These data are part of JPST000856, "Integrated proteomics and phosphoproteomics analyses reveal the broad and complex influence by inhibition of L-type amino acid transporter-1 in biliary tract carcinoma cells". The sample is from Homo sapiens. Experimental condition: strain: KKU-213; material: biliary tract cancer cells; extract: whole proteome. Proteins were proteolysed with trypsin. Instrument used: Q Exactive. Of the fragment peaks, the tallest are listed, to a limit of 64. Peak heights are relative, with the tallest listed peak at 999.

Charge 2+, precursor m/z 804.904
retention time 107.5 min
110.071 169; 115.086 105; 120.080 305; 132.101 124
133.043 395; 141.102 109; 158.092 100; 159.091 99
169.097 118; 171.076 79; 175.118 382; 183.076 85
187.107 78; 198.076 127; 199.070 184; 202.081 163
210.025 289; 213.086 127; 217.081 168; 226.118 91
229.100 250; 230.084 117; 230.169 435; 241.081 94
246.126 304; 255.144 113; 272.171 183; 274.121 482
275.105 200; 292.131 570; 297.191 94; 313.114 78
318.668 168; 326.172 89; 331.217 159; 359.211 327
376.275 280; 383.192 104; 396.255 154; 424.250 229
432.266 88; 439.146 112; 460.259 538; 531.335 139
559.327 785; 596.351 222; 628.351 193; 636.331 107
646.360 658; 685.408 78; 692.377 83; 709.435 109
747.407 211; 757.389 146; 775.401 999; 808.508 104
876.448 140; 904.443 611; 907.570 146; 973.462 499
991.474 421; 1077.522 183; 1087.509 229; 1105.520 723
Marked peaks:
  132.10 y1
  133.04 imm(C(cam))
  169.10 VS-H2O internal
  187.11 VS internal
  199.07 SE-H2O internal
  202.08 SN internal
  217.08 SE internal
  230.17 tag ion
  274.12 y2-H2O
  292.13 y2
  331.22 a1
  359.21 b1
  432.27 a2
  460.26 b2
  531.34 a3
  559.33 b3
  628.35 b4-H2O
  646.36 b4
  747.41 a5
  757.39 b5-H2O
  775.40 b5
  876.45 a6
  904.44 b6
  973.46 b7-H2O
  991.47 b7
  1077.52 a8
  1087.51 b8-H2O
  1105.52 b8
Possible sequences:
1. [+229.1629]-ETVSEESNVLC[+57.0215]L 99%
Modified residues: a TMT 6/10/11-plex tag on the N-terminus and carbamidomethylation on C11 | Chemical formula: C64[13C]4H114N15[15N]O26S | Share of listed intensity explained: 64% | Cleavages seen: 10 of 11 | Protein: Elongation factor 2 (EEF2, P13639) | Protein's organism: Homo sapiens | Measured neutral mass: 1607.793 Da | Specificity: one end was not made by the enzyme